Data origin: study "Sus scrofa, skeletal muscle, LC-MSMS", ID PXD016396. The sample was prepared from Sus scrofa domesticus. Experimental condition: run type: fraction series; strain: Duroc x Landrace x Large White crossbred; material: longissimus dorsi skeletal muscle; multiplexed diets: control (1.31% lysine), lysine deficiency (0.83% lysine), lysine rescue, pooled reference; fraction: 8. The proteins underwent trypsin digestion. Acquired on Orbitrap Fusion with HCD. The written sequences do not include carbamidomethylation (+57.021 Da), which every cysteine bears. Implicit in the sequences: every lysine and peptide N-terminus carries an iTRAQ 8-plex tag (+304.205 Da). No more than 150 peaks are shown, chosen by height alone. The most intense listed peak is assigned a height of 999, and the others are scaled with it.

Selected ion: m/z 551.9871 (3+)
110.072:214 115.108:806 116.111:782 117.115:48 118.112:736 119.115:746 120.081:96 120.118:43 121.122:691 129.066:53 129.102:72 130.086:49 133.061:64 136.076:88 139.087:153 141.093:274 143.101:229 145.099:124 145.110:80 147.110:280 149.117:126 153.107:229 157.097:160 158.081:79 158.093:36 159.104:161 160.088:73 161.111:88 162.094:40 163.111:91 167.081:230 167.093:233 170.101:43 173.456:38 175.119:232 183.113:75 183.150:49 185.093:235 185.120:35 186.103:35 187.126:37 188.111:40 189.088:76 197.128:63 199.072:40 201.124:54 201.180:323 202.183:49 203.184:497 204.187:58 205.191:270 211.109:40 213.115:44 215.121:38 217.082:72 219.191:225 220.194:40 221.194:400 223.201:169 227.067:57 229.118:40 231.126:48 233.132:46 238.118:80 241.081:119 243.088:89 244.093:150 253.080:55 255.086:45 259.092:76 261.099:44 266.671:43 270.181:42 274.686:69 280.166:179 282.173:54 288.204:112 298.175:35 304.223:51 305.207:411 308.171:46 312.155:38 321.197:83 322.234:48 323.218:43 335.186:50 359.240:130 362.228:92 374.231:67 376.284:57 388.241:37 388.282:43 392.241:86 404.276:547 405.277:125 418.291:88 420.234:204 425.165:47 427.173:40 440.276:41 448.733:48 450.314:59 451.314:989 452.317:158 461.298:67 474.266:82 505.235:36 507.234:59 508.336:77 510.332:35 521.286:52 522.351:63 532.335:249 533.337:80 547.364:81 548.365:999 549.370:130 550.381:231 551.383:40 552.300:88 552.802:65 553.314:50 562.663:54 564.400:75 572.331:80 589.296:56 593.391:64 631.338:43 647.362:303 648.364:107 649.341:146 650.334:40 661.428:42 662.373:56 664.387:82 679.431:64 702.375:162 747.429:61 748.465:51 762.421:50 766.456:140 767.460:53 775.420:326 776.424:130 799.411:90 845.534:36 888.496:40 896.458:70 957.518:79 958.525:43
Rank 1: VQDQLSEVK, confident
Modifications: only the fixed ones | Precursor error: -9.9 ppm | Share of listed intensity explained: 38% | Residues the ladder does not order: none
Fragment matches: reporter at 115.108 | reporter at 116.111 | reporter at 117.115 | reporter at 118.112 | reporter at 119.115 | reporter at 120.118 | reporter at 121.122 | a1 at 376.284 | b1 at 404.276 | b1 isotope at 405.277 | y5(2+) at 440.276 | y1 at 451.314 | y1 isotope at 452.317 | b2 at 532.335 | b2 isotope at 533.337 | y2 at 550.381 | y2 isotope at 551.383 | b3 at 647.362 | b3 isotope at 648.364 | y3 at 679.431 | a4 at 747.429 | y4 at 766.456 | y4 isotope at 767.460 | b4 at 775.420 | b4 isotope at 776.424 | b5 at 888.496 | b6-H2O at 957.518 | b6-H2O isotope at 958.525